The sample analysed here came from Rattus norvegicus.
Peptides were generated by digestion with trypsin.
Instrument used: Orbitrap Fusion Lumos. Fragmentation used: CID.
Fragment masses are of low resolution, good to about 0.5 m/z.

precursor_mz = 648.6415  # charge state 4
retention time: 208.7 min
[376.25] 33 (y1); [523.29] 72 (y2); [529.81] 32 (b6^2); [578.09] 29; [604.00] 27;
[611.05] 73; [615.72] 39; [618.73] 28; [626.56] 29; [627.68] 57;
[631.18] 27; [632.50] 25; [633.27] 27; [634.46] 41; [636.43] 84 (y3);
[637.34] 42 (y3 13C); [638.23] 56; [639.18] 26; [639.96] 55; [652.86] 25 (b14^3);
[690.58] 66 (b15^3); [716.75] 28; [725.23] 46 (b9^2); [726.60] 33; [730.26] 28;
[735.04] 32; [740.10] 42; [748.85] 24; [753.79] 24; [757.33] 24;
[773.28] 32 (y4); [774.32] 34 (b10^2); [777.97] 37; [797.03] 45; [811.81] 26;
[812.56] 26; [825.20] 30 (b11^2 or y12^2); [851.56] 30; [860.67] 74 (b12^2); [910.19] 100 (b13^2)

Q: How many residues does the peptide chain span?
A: Its length is 17 residues.

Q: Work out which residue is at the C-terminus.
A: Residue: lysine (K).

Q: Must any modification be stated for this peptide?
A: Yes. Mods: a TMT 6/10/11-plex tag on the N-terminus, a TMT 6/10/11-plex tag on K5 and a TMT 6/10/11-plex tag on K17.

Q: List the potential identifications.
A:
1. [+229.1629]-GVSLK[+229.1629]DYLNVTAVHLFK[+229.1629] - 0.99